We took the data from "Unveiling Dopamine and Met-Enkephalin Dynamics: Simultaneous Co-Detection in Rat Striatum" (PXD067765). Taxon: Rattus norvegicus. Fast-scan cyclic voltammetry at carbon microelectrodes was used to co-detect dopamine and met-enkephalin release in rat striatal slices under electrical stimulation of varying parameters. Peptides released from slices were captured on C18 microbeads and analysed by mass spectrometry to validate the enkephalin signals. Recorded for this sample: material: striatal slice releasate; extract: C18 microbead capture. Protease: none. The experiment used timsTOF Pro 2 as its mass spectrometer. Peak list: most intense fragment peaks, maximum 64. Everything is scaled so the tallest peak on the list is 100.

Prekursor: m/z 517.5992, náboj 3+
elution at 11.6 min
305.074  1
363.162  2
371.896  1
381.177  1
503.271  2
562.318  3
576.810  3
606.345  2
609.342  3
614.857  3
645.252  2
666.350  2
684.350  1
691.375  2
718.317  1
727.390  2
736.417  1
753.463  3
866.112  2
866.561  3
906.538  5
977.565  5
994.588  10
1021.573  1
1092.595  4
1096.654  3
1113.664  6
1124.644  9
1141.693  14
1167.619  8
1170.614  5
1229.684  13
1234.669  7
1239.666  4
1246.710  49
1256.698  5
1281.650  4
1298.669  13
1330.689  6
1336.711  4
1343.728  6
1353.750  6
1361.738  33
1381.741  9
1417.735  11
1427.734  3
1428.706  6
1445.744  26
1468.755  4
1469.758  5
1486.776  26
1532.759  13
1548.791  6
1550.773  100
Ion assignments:
- 381.177: y3+ +QFS
- 906.538: y7+
- 1021.573: y8+ +D
- 1246.710: y10+ +PK
- 1361.738: y11+ +D
- 305.074: b2+ +(+42.01)-M(+15.99)D
- 645.252: b5+ +PKD
- 1170.614: b9+
- 1298.669: b10+ +Q
- 1445.744: b11+ +F
- 363.162: y3-H2O+
- 1229.684: y10-NH3+
- 614.857: y10-H2O++
- 1343.728: y11-H2O+
- 576.810: b9-H2O++
- 1234.669: b10-CH4SO+
- 1281.650: b10-NH3+
- 1381.741: b11-CH4SO+
- 1427.734: b11-H2O+
- 1428.706: b11-NH3+
- 1417.735: a11+
- 1550.773: parent+
- 753.463: int PKDRKK
ID: (+42.01)-M(+15.99)DPKDRKKIQFS, 99%
Modifications: acetylation on the N-terminus and oxidation on M1
Elemental formula: C67H111N19O21S
Intensity explained: 65%
Backbone bonds with an ion: 7 of 11
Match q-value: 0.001
Source protein: Protein phosphatase 1 regulatory subunit 1B (Ppp1r1b, Q6J4I0)
Organism: Rattus norvegicus
Precursor neutral mass: 1549.776 Da